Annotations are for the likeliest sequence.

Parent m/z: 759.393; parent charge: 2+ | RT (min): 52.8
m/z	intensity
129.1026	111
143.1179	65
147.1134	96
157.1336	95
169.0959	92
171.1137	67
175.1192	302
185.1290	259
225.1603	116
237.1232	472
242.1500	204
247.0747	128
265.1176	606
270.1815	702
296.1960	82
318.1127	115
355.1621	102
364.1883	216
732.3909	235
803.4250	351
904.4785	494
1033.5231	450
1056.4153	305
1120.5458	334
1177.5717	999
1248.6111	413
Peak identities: 175.1192: y1 +R | 732.3909: y6 | 803.4250: y7 +A | 904.4785: y8 +T | 1033.5231: y9 +E | 1120.5458: y10 +S | 1177.5717: y11 +G | 1248.6111: y12 +A | 270.1815: b3 +VGL | 129.1026: a2 | 143.1179: int(GL-CO) | 157.1336: int(LA-CO) | 171.1137: int(GL) | 185.1290: int(LA) | 242.1500: int(GLA)
Shortlist:
1. VGLAGSETASEVIER (secure, 99%)
Mods: none | Formula: C63H108N18O25 | Share of listed intensity explained: 69% | Backbone bonds with an ion: 8 of 14 | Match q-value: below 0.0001 | From protein: Peptide O-xylosyltransferase (Pden_1857, A1B360) | Location: 452-466 | Protein's organism: Paracoccus denitrificans | Residues the ladder does not order: V1-L3, S10-E14

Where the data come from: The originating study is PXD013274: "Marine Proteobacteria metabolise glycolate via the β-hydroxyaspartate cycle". The material is from Paracoccus denitrificans PD1222. Sample details: strain: PD1222; material: cells; time: mid-exponential phase; extract: SDS lysate, tryptic peptides (SP3). The enzyme used for digestion was trypsin. MS/MS acquired on Q Exactive.